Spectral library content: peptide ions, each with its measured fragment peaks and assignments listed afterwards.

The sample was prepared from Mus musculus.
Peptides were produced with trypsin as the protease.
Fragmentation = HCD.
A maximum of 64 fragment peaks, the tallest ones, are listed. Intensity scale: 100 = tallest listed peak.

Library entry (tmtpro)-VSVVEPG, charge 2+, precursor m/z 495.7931
156.077=3, 173.092=100 [y2+], 181.097=3, 209.092=14, 229.118=1 [VE internal], 284.124=3 [y3-H2O+],
305.214=2 [tag ion], 376.288=3 [a1+], 404.283=12 [b1+], 473.305=3 [b2-H2O+], 491.315=13 [b2+], 562.389=6 [a3+],
572.373=6 [b3-H2O+], 590.383=34 [b3+], 661.457=3 [a4+], 689.451=35 [b4+], 790.500=7 [a5+], 818.493=50 [b5+],
835.518=1
Match confidence: 98%

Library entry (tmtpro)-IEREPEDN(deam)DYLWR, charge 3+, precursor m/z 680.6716
136.076=17 [immonium Y], 157.133=6, 158.092=11 [y1-NH3+], 159.092=43 [immonium W], 169.134=6, 175.119=61 [y1+],
241.082=7, 243.134=10, 259.092=20, 327.145=8, 344.172=20 [y2-NH3+], 352.225=11 [b3++],
361.198=9 [y2+], 378.705=7, 401.708=16, 402.749=14, 416.747=16 [b4++], 418.299=13 [b1+],
436.255=24, 437.245=10, 451.243=18, 474.282=7 [y3+], 486.761=10, 529.795=7 [b6++],
547.343=11 [b2+], 587.308=50 [b7++], 604.764=8 [y9++], 637.345=81 [y4+], 644.821=26 [b8++], 648.334=12,
674.669=7 [precursor-H2O+++], 675.001=12 [precursor-NH3+++], 686.417=10 [b3-NH3+], 702.335=73 [b9++], 705.356=46, 747.336=11 [y11++],
747.838=16 [y11++ M+1], 752.372=42 [y5+], 783.866=26 [b10++], 784.367=27 [b10++ M+1], 815.458=20 [b4-NH3+], 840.408=29 [b11++],
867.399=48 [y6+], 901.477=19, 931.424=11, 933.438=10, 933.940=14, 939.436=20,
939.937=67, 940.436=100, 942.443=72, 953.934=6, 954.934=9, 972.514=29,
982.426=19 [y7+], 1013.474=7, 1085.599=11, 1111.467=6 [y8+], 1208.521=38 [y9+], 1242.529=7,
1243.528=10, 1247.534=7, 1248.544=7, 1337.566=9 [y10+]
Match confidence: 99%